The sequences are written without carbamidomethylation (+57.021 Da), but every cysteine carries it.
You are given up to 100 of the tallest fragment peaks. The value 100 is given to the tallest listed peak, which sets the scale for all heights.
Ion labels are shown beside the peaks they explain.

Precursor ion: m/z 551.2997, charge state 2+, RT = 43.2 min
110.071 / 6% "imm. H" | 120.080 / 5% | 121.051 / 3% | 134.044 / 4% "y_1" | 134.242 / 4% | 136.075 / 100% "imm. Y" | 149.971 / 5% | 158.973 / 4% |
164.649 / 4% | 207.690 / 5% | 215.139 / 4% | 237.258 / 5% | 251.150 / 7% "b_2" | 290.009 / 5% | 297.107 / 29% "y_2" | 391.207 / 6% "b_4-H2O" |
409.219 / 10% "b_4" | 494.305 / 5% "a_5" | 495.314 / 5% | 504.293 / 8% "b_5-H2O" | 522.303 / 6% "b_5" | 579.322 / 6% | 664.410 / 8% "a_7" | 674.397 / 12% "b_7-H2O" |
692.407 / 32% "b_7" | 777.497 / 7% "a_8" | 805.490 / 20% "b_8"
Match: IHASILGLYD
Chance of being right: 99%
Monoisotopic mass: 1100.5866 Da; Mass error: -1.6 ppm; Share of listed intensity explained: 83%; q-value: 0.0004; Organism: Flavobacterium johnsoniae; Precursor neutral mass: 1100.585 Da; Termini: one end was not made by the enzyme; Residues the ladder does not order: I1-H2, A3-S4, L6-G7

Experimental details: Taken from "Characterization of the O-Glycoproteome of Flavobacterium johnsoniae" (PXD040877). Origin (species): Flavobacterium johnsoniae UW101. Sample details: strain: UW101; extract: SDS-PAGE gel bands, trypsin digest. The protease here was trypsin. Which instrument? Orbitrap Fusion Lumos.